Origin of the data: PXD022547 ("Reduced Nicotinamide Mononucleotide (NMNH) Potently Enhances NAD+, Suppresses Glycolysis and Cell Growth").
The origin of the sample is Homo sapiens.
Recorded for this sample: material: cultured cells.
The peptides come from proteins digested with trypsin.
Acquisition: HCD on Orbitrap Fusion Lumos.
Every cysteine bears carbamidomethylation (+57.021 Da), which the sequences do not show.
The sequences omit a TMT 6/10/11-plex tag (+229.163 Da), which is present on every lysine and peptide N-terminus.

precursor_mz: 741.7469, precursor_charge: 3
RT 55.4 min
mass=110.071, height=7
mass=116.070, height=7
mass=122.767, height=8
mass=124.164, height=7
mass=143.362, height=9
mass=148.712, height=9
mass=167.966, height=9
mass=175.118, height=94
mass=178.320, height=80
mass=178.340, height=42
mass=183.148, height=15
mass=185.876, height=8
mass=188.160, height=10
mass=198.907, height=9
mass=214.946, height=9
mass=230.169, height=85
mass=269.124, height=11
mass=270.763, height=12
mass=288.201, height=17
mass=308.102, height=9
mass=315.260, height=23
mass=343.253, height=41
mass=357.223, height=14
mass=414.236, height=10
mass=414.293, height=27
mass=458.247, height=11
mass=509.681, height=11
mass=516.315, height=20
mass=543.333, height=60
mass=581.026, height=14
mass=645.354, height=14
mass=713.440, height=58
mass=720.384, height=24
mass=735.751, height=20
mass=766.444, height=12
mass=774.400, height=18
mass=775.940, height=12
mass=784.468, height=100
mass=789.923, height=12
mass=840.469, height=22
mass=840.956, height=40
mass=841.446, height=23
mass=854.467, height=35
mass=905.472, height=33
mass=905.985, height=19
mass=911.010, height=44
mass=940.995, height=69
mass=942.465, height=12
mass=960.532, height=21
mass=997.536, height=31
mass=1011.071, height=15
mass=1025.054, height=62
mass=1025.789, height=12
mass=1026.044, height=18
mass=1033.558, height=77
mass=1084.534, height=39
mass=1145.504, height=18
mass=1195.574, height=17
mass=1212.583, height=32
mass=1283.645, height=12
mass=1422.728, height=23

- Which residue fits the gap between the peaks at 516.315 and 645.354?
  With a residue mass of 129.043, glutamate (E) matches the gap of 129.039.

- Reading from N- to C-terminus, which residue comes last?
  R, arginine.

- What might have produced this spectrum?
  LAEIGAPIQGNREELVER
Probability: 99%

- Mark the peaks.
  784.468 is b6, 175.118 is y1, 230.169 is tag ion, 940.995 is y17^2, 1025.054 is b17^2, 543.333 is b3, 713.440 is b5, 911.010 is b15^2, 343.253 is b1, 840.956 is y15^2, 1084.534 is y9-17, 854.467 is b14^2, 905.472 is y16^2, 1212.583 is y10-17, 414.293 is b2, 720.384 is y12^2, 315.260 is a1, 1422.728 is y12-17, 960.532 is b16^2, 735.751 is precursor-18^3, 516.315 is y4, 774.400 is y6, 645.354 is y5